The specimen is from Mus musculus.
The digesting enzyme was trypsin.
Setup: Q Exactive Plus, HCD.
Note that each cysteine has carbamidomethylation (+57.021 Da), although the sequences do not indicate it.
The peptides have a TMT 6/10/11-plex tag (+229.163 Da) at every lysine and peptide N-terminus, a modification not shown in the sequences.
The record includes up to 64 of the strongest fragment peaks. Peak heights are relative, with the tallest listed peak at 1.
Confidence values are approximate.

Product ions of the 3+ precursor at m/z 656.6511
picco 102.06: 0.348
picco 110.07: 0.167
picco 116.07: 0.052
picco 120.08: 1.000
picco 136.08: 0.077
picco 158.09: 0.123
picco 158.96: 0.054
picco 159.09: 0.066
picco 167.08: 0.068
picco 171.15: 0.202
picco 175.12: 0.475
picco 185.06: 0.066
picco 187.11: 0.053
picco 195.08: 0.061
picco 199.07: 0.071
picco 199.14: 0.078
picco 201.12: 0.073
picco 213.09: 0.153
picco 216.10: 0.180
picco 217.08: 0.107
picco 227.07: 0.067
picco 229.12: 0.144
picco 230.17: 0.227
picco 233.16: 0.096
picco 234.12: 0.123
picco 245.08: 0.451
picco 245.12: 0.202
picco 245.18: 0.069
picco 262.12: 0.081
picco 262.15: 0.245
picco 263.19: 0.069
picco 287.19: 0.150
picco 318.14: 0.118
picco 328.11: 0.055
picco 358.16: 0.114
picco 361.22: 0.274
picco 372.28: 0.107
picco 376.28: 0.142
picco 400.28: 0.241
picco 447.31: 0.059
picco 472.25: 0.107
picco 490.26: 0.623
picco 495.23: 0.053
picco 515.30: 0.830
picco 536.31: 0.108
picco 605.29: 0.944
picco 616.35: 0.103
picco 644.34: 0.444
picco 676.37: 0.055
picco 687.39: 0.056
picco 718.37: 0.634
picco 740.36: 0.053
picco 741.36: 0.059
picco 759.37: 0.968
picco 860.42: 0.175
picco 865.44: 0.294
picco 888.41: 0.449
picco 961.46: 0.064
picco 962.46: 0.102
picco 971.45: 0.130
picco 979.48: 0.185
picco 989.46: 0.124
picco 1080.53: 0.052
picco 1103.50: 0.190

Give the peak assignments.
* 120.08 = immonium F
* 759.37 = b5
* 605.29 = y5
* 515.30 = b3
* 718.37 = y6
* 490.26 = y4
* 175.12 = y1
* 245.08 = int DE
* 888.41 = b6
* 644.34 = b4
* 102.06 = immonium E
* 865.44 = y7
* 361.22 = y3
* 262.15 = y2
* 400.28 = b2
* 230.17 = intact tag
* 245.12 = y2-17
* 1103.50 = b8
* 979.48 = y8
* 216.10 = int TN
* 860.42 = a6
* 287.19 = b1
* 229.12 = int LD
* 971.45 = b7-18
* 989.46 = b7
* 158.09 = y1-17
* 234.12 = int NF-28
* 358.16 = int LDE
* 217.08 = int DE-28
* 472.25 = y4-18
* 372.28 = a2
* 616.35 = a4
* 962.46 = y8-17
* 262.12 = int NF
* 201.12 = int LD-28
* 227.07 = int DE-18
* 961.46 = y8-18
* 741.36 = b5-18
* 187.11 = int VS
* 1080.53 = y9

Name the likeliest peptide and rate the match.
GLDEDETNFLDEVSR
Chance of being right: 99%

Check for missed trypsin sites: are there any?
No missed sites.

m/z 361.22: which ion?
What appears at m/z 361.22 is y3, namely the last 3 residues (VSR), charge 1+.